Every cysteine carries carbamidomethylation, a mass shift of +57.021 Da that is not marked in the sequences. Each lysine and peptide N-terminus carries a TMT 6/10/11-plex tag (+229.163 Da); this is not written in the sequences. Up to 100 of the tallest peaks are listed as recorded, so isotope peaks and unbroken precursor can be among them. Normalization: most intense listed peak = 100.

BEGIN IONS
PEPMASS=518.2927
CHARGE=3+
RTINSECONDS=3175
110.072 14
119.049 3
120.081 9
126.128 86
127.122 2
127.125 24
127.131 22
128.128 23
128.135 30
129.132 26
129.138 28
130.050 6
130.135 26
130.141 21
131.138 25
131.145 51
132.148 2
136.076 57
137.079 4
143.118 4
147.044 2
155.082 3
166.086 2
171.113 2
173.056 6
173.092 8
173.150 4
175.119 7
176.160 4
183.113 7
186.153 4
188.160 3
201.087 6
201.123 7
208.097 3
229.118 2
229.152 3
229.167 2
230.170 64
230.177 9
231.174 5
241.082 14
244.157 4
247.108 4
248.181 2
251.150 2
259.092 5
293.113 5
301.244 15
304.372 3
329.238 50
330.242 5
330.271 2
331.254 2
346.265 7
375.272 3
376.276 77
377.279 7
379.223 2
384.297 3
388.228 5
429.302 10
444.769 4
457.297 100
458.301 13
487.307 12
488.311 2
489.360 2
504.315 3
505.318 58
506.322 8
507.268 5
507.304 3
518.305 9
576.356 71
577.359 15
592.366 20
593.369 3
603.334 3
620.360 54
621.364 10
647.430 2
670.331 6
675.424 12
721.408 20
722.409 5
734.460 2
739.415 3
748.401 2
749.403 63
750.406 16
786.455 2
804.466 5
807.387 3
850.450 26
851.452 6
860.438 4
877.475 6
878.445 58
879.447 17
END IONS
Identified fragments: 126.13 = tag reporter, 127.12 = tag reporter, 127.13 = tag reporter, 127.13 = tag reporter, 128.13 = tag reporter, 128.14 = tag reporter, 129.13 = tag reporter, 129.14 = tag reporter, 130.14 = tag reporter, 130.14 = tag reporter, 131.14 = tag reporter, 131.15 = tag reporter, 132.15 = tag reporter isotope, 136.08 = immonium Y, 137.08 = immonium Y isotope, 143.12 = VA-CO internal, 171.11 = VA internal, 173.09 = AE-CO internal, 201.09 = AE internal, 201.12 = EV-CO internal, 229.12 = EV internal, 230.17 = intact tag, 231.17 = intact tag isotope, 241.08 = EE-H2O internal, 244.16 = y2-H2O 2+, 259.09 = EE internal, 293.11 = YE internal, 301.24 = a1, 329.24 = b1, 330.24 = b1 isotope, 376.28 = y1, 377.28 = y1 isotope, 429.30 = a2, 457.30 = b2, 458.30 = b2 isotope, 487.31 = y2-H2O, 488.31 = y2-H2O isotope, 505.32 = y2, 506.32 = y2 isotope, 576.36 = y3, 577.36 = y3 isotope, 592.37 = a3, 593.37 = a3 isotope, 603.33 = b3-NH3, 620.36 = b3, 621.36 = b3 isotope, 675.42 = y4, 721.41 = a4, 722.41 = a4 isotope, 749.40 = b4, 750.41 = b4 isotope, 786.46 = y5-H2O, 804.47 = y5, 850.45 = a5, 851.45 = a5 isotope, 860.44 = b5-H2O, 878.45 = b5, 879.45 = b5 isotope
Peptide matches:
  VQYEEVAEK, probability 99%
Modifications: only the fixed ones
Elemental formula: C64[13C]8H115N13[15N]2O22
Monoisotopic mass: 1551.8550 Da
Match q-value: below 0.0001
Source protein: Vacuolar protein sorting-associated protein 52 homolog (VPS52, Q8N1B4)
Position in protein: 310-318
Protein's organism: Homo sapiens
Residues whose order the peaks leave open: none

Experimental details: The sample material stems from Homo sapiens. Sample conditions: run type: fraction series; material: cells; fraction: 2. Proteolysis was carried out with trypsin. Instrument = Q Exactive HF; fragmentation = HCD.